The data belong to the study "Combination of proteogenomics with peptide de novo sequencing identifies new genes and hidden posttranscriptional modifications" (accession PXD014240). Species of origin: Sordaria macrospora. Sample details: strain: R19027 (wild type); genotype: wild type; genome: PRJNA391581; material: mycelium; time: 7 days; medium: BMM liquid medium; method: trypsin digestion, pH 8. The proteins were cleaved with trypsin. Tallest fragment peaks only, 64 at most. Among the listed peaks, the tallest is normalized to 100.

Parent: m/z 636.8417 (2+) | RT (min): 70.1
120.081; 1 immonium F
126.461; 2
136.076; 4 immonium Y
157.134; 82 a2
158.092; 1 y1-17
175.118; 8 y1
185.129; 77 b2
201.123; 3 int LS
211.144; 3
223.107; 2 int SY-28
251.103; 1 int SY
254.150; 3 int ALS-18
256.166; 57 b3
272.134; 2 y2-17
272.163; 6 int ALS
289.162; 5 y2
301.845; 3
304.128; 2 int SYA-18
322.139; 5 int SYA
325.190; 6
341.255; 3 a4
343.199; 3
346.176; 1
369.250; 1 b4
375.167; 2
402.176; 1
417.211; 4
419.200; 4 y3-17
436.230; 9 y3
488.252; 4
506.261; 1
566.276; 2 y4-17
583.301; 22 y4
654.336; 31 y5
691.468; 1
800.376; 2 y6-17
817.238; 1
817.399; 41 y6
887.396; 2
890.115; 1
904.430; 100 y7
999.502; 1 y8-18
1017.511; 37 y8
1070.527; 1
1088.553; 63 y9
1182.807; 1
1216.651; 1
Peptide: AIALSYAFFNR
Conf.: 0.99
PTMs: none
Bonds covered: 9 of 10
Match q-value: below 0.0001
Neutral mass: 1271.669 Da